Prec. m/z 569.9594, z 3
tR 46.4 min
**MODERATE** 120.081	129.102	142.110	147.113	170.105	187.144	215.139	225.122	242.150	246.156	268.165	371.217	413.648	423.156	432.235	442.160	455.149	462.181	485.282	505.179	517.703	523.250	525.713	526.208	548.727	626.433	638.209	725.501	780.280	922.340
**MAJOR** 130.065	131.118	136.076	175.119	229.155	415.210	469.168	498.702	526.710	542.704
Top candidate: LQQAIAM[+15.9949]HSQFHAPL
Confidence in the match: low, 60%
Neutral mass: 1706.856 Da
Fragment ions:
- F immonium, 120.08
- b2-NH3, 225.12
- y2, 229.16
- b2, 242.15

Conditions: The sample is from Homo sapiens. The study asks which proteins interact with the previously uncharacterised protein CYYR1. HEK293 cells were transfected with GFP-CYYR1 or GFP alone, and lysates were purified on GFP-Trap resin and compared by label-free quantitative proteomics, with five biological replicates per condition. Recorded for this sample: strain: HEK293; material: cell lysate; extract: GFP-Trap affinity pull-down. The sample was digested using trypsin. The instrument in this experiment was Q Exactive HF-X; ions were fragmented by HCD.